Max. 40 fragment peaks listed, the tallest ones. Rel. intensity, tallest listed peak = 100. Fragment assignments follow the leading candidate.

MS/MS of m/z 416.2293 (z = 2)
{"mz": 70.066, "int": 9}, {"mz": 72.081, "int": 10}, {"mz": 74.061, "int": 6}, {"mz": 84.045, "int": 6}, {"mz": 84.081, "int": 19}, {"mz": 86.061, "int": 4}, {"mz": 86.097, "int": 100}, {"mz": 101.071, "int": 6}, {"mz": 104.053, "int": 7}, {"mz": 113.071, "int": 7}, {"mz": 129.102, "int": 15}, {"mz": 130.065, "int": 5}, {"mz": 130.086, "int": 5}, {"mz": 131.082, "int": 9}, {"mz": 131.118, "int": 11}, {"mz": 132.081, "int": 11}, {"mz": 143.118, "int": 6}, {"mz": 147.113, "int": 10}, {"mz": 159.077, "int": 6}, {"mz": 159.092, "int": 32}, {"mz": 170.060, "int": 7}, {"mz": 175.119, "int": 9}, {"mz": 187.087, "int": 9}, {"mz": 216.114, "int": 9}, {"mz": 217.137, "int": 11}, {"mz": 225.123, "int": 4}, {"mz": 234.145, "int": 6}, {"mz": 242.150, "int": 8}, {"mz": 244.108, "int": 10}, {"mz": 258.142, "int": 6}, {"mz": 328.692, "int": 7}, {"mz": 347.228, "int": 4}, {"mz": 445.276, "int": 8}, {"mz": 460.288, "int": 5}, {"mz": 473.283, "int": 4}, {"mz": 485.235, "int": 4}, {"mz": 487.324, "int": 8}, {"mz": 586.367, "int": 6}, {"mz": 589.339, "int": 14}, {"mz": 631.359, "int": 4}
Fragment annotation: 84.045: Q-NH3 immonium; 84.081: K-NH3 immonium; 86.097: L/I immonium; 101.071: a1; 129.102: y1-H2O; 130.086: y1-NH3; 147.113: y1; 225.123: b2-NH3; 234.145: y2; 242.150: b2; 347.228: y3; 485.235: b4
Best match: QIDQLSK (uncertain)

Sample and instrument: Species listed for the study: Homo sapiens and Mus musculus. Protease: trypsin. The instrument was Q Exactive.